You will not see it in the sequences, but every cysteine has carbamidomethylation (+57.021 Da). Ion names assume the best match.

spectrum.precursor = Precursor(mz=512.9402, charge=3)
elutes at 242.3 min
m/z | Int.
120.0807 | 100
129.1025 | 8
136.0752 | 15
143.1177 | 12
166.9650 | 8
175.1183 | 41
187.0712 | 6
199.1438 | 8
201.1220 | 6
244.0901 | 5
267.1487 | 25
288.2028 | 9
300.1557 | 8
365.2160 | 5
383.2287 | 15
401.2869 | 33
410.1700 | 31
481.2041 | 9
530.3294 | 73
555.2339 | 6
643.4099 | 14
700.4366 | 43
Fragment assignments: 175.1183 -> y1 | 288.2028 -> y2 | 401.2869 -> y3 | 530.3294 -> y4 | 643.4099 -> y5 | 700.4366 -> y6 | 410.1700 -> b3 | 481.2041 -> b4 | 267.1487 -> a2 | 187.0712 -> int. DA | 244.0901 -> int. DQ | 300.1557 -> int. DAL | 120.0807 -> F immonium
Putative peptide: FFDALDQGLELLR
Probability: 0.99
Formula: C71H109N17O21
Monoisotopic mass: 1535.7984 Da
Explained intensity: 83%
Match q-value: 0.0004
Protein match: Probable cysteine desulfurase (csdA, Q9Z408)
Residues: 389-401
Precursor neutral mass: 1535.799 Da
Residues the ladder does not order: F1-D3, L5-Q7

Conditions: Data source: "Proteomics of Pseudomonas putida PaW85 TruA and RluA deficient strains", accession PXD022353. Material from Pseudomonas putida KT2440 was analysed. Conditions of this sample: strain: PaW85 (KT2440 isogenic); material: whole cells; genotype: rluA deletion; medium: M9 glucose + casamino acids; time: mid-log phase. Peptides were generated by digestion with trypsin. MS instrument: LTQ Orbitrap XL.